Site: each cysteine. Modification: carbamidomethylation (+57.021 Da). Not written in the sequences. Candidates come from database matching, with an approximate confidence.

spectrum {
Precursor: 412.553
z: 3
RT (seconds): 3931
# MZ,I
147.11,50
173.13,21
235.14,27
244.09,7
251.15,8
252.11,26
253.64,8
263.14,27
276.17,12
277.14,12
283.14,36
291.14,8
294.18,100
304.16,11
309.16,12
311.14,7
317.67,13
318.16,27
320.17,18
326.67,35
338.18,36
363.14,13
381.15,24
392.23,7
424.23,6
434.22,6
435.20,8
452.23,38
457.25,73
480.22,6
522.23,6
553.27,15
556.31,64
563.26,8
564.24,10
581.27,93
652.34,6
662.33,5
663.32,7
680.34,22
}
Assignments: y1 147.11, y2 294.18, y3 457.25, y4 556.31, b3 338.18, b4 452.23, b5 581.27, b5++ 291.14, b6 680.34, y2-H2O 276.17, b3-H2O 320.17, b4-H2O 434.22, b4-NH3 435.20, b5-H2O 563.26, b5-NH3 564.24, b6-H2O 662.33, a2 173.13, a4 424.23, a5 553.27, a6 652.34, int VY-CO 235.14, int NE 244.09, int LH 251.15, int HN 252.11, int VY 263.14, int YF-CO 283.14, int YF 311.14, int HNE-H2O 363.14, int HNE 381.15, int HNEV 480.22
Sequence: SLHNEVVYFK
ID confidence: confident
Theoretical neutral mass: 1234.6346 Da
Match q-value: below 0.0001
Protein's organism: Bdellovibrio bacteriovorus
Observed mass: 1234.637 Da

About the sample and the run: Conditions of this sample: organism: Bdellovibrio bacteriovorus; material: cells; extract: whole cell extract; method: Q Exactive, HCD, 120 min gradient. For digestion, trypsin was used. Precursor fragmentation: HCD.